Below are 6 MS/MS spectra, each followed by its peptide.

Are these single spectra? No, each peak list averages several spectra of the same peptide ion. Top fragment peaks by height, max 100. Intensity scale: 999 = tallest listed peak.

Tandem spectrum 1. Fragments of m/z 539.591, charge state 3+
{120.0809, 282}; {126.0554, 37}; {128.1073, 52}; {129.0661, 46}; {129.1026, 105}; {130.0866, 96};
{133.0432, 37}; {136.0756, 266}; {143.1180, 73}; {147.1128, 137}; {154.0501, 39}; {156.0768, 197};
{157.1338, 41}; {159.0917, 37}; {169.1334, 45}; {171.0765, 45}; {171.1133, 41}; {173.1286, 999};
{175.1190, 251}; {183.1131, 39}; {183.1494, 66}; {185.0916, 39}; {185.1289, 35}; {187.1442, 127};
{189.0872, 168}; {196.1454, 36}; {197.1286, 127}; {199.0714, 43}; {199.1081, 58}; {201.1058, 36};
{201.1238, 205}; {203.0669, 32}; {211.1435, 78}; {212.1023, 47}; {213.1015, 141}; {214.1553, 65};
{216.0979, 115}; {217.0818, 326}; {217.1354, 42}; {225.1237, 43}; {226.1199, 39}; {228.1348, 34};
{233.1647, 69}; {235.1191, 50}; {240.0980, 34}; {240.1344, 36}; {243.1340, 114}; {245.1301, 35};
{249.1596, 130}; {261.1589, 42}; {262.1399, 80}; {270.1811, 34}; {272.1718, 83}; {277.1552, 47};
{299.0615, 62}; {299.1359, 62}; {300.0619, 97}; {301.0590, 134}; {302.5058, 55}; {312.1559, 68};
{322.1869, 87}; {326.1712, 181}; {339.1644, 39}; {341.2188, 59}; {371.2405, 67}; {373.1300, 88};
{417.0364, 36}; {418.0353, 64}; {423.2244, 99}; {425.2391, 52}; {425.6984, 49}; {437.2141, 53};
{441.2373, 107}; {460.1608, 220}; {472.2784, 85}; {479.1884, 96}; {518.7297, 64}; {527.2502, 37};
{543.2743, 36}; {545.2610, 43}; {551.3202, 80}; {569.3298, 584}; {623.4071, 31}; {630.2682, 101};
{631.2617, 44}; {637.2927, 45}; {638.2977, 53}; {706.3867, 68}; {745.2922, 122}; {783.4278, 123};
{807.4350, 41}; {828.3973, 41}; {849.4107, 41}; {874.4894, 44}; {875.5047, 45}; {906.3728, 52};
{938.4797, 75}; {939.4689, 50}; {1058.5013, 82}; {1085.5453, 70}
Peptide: SQTIDLTLDGLSC[+57.0215]GH
Chance of being right: 0.90
Other possibilities: none
Fragment matches:
156.0768 → y1
213.1015 → y2
373.1300 → y3
460.1608 → y4
630.2682 → y6
745.2922 → y7
216.0979 → b2
545.2610 → b5
199.0714 → b2-NH3
299.1359 → b3-H2O
527.2502 → b5-H2O
133.0432 → immonium C(cam)
631.2617 → y6 M+1

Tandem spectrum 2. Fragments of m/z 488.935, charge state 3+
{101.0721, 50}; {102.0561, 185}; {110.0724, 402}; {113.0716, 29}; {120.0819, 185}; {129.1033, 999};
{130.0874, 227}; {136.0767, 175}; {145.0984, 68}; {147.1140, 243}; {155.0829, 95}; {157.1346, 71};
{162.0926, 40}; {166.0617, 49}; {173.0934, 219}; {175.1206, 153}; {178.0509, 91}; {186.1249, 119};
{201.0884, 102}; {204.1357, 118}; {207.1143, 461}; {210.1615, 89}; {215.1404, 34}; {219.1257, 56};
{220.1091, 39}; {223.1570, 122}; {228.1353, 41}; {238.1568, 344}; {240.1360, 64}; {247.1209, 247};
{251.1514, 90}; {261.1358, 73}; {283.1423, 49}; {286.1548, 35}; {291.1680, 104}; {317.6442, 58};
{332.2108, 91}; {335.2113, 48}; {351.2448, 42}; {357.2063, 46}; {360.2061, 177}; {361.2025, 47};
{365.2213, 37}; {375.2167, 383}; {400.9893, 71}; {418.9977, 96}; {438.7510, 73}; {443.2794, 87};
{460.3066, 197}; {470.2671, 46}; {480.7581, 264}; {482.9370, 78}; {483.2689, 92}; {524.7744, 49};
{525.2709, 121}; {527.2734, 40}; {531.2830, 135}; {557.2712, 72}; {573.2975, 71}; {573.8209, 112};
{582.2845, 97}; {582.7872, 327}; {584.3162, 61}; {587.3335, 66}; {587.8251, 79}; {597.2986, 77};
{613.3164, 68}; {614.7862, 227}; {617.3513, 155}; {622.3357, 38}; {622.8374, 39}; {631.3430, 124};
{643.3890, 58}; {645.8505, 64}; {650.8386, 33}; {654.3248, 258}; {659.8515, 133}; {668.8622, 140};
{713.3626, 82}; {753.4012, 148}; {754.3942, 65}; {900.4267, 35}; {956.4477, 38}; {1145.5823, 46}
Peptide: RFNLRTGDTISGK
Chance of being right: 0.90
Other possibilities: none
Fragment matches:
147.1140 → y1
204.1357 → y2
291.1680 → y3
480.7581 → b8^2
531.2830 → b9^2
587.8251 → b10^2
631.3430 → b11^2
659.8515 → b12^2
129.1033 → y1-H2O
130.0874 → y1-NH3
186.1249 → y2-H2O
645.8505 → y12-H2O^2
622.3357 → b11-H2O^2
482.9370 → prec-H2O^3
483.2689 → prec-NH3^3
120.0819 → immonium F
622.8374 → b11-H2O^2 M+1

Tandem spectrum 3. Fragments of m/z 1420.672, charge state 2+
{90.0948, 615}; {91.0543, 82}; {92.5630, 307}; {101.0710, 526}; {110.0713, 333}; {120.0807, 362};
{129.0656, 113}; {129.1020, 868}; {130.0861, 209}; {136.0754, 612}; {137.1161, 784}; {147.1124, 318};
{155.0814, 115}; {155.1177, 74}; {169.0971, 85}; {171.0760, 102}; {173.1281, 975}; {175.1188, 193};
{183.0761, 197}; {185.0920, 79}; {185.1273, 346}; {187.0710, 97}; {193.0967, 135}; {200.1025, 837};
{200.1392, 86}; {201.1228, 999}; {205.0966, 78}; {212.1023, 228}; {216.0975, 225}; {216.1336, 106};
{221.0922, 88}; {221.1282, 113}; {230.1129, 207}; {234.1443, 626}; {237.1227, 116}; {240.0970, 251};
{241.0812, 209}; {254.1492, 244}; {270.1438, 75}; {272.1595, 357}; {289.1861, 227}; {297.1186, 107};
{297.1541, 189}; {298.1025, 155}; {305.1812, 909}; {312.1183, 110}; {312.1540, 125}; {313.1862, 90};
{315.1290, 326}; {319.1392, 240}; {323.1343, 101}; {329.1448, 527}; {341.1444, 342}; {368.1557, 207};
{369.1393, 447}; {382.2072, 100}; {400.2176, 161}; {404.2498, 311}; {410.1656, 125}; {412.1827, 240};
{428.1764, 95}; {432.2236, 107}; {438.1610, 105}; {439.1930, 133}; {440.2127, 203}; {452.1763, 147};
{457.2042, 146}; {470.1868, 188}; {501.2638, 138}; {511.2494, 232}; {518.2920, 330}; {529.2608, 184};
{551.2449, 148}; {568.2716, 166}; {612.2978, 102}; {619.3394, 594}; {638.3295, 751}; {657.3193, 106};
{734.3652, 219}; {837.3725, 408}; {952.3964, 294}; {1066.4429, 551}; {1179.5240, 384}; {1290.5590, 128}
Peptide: SLAQEGATSSAVGFNIQLNDCDTNVASK
Chance of being right: 0.99
Other possibilities: none
Fragment matches:
147.1124 → y1
234.1443 → y2
305.1812 → y3
404.2498 → y4
518.2920 → y5
619.3394 → y6
734.3652 → y7
837.3725 → y8
952.3964 → y9
1066.4429 → y10
1179.5240 → y11
201.1228 → b2
272.1595 → b3
400.2176 → b4
529.2608 → b5
657.3193 → b7
129.1020 → y1-H2O
130.0861 → y1-NH3
216.1336 → y2-H2O
501.2638 → y5-NH3
1290.5590 → y12-NH3
254.1492 → b3-H2O
382.2072 → b4-H2O
511.2494 → b5-H2O
568.2716 → b6-H2O
173.1281 → a2
129.0656 → GA internal
185.1273 → LA internal
187.0710 → EG internal
200.1025 → AQ internal
205.0966 → GF internal
212.1023 → GAT-H2O internal
216.0975 → TN internal
230.1129 → GAT internal
297.1186 → QEG-H2O internal
313.1862 → LAQ internal
315.1290 → QEG internal
319.1392 → GFN internal
329.1448 → AQE internal
432.2236 → GFNI internal
101.0710 → immonium Q
120.0807 → immonium F

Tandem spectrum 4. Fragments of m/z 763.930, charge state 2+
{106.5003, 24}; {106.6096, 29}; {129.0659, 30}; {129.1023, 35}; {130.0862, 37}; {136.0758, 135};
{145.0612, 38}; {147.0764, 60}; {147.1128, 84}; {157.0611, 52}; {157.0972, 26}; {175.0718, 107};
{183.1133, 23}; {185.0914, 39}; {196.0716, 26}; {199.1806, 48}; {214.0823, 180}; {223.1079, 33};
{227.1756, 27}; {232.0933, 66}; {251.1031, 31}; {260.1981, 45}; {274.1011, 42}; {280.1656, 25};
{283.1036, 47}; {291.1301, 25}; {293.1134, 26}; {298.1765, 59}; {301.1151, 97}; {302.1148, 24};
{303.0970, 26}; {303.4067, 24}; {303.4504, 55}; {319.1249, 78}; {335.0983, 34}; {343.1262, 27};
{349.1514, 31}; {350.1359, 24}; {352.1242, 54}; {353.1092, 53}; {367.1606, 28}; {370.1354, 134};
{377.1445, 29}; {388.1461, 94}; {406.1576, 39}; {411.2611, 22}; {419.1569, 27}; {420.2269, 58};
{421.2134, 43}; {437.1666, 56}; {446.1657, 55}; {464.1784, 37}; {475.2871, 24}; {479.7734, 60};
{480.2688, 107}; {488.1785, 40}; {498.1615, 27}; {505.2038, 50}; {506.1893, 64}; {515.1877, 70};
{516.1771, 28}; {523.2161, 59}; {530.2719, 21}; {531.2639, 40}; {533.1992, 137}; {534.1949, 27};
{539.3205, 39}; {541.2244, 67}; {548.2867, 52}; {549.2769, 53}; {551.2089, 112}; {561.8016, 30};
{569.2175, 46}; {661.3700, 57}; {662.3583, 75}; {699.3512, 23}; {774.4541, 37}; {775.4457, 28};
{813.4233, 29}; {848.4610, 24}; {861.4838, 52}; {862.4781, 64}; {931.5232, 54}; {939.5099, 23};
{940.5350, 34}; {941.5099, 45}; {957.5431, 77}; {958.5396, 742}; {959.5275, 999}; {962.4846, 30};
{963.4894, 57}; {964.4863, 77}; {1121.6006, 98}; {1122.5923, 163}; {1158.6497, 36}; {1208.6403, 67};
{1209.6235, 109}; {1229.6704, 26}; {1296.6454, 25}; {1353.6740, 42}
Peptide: SPLANLSANIASLQK
Chance of being right: 0.90
Other possibilities: none
Fragment matches:
147.1128 → y1
475.2871 → y4
931.5232 → y9
1158.6497 → y11
1229.6704 → y12
185.0914 → b2
298.1765 → b3
129.1023 → y1-H2O
130.0862 → y1-NH3
280.1656 → b3-H2O
1121.6006 → b12-H2O
157.0972 → a2

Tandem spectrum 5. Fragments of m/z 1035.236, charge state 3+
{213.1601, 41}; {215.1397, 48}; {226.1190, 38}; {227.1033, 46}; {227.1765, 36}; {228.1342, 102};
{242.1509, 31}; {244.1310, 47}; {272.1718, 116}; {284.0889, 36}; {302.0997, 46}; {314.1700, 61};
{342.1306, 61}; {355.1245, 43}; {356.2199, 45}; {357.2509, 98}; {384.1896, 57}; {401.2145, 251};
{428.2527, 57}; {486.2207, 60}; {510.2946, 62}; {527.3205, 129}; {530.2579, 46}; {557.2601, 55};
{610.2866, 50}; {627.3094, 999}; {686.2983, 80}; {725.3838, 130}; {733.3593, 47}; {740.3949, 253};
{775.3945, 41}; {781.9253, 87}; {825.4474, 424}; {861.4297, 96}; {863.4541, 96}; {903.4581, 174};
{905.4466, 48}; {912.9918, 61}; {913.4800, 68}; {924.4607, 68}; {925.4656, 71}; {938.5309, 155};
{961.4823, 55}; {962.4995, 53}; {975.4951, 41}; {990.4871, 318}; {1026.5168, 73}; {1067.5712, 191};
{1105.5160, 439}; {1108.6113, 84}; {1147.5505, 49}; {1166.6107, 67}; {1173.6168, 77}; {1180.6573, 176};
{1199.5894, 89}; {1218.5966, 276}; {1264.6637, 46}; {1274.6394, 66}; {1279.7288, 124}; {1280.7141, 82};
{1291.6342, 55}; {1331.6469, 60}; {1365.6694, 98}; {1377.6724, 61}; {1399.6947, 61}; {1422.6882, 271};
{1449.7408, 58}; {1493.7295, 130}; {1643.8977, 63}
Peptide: SLLNVPAGKDLPEDIYVVIEIPANADPIK
Chance of being right: 0.90
Other possibilities: none
Fragment matches:
357.2509 → y3
825.4474 → y8
938.5309 → y9
1067.5712 → y10
1180.6573 → y11
1279.7288 → y12
428.2527 → b4
527.3205 → b5
1449.7408 → b14
725.3838 → b14^2
781.9253 → b15^2
863.4541 → b16^2
912.9918 → b17^2
510.2946 → b5-NH3
226.1190 → PAG internal
342.1306 → PED internal
356.2199 → IEI internal
913.4800 → b17^2 M+1
1280.7141 → y12 M+1

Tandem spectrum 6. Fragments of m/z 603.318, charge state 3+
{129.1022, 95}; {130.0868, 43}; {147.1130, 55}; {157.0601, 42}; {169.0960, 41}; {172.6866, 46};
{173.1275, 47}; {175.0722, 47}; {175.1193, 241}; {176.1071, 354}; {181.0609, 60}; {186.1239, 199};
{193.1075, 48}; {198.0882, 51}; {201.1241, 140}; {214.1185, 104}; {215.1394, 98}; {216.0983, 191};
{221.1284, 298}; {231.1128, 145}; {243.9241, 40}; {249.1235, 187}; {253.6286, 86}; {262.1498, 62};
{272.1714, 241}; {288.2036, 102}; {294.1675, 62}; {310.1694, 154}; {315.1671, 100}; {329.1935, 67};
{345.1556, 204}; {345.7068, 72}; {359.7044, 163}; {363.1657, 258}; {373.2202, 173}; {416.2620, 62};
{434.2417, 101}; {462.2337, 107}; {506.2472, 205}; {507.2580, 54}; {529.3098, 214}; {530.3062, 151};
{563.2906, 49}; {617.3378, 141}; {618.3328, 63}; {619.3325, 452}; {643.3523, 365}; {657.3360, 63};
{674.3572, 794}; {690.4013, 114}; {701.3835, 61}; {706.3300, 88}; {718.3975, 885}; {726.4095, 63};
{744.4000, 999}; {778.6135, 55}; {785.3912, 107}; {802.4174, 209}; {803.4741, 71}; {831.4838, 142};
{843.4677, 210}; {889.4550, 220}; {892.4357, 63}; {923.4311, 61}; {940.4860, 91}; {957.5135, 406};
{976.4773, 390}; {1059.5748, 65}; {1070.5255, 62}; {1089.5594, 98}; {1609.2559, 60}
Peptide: RHPDLVISSQ[+0.9840]GSNQLR
Chance of being right: 0.90
Other possibilities: RHPDLVISSQGSN[+0.9840]QLR (prob. 0.05)
Fragment matches (best match):
175.1193 → y1
288.2036 → y2
416.2620 → y3
530.3062 → y4
617.3378 → y5
674.3572 → y6
294.1675 → b2
506.2472 → b4
253.6286 → b4^2
619.3325 → b5
310.1694 → b5^2
718.3975 → b6
359.7044 → b6^2
831.4838 → b7
657.3360 → y6-NH3
785.3912 → y7-H2O
690.4013 → a6
507.2580 → b4 M+1
618.3328 → y5 M+1

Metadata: The origin of the sample is Escherichia coli. Acquired with HCD fragmentation.